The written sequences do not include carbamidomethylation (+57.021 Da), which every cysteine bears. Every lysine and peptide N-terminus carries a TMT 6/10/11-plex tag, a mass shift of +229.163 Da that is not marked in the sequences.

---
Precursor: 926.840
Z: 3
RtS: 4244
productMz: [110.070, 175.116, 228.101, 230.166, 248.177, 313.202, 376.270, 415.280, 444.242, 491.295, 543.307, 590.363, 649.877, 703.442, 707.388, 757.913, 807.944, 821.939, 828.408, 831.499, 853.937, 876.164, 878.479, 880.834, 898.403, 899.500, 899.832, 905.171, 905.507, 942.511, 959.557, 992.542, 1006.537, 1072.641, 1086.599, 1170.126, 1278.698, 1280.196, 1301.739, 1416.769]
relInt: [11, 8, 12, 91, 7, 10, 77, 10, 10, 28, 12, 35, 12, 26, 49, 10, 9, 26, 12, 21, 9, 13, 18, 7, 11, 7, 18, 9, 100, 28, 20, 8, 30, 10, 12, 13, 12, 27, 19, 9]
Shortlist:
1) M(ox)MVGNNLKDTQLQQIVDK, probability 75%
2) MM(ox)VGNNLKDTQLQQIVDK, probability 25%
The fragments leave the site open.
From protein: Calcineurin subunit B type 1 (Ppp3r1, Q63810); Protein positions: 118-135; Precursor neutral mass: 2777.498 Da
Ions assigned for the leading candidate: 230.166 cleaved tag; 376.270 y1; 444.242 b2-CH4SO; 491.295 y2; 543.307 b3-CH4SO; 590.363 y3; 703.442 y4; 828.408 b6-CH4SO; 831.499 y5; 853.937 b11++; 905.507 prec-CH4SO+++; 959.557 y6; 1072.641 y7; 1086.599 y15++; 1301.739 y9; 1416.769 y10

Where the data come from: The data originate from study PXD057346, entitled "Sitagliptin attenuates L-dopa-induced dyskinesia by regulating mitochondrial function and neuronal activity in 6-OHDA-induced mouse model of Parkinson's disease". Origin (species): Mus musculus. The sample: run type: fraction series; material: striatum; mixed conditions: vehicle + L-dopa and sitagliptin + L-dopa; fraction: fraction 11. Peptides were produced with trypsin as the protease. The measurements used Orbitrap Exploris 240 as the mass spectrometer and HCD for fragmentation.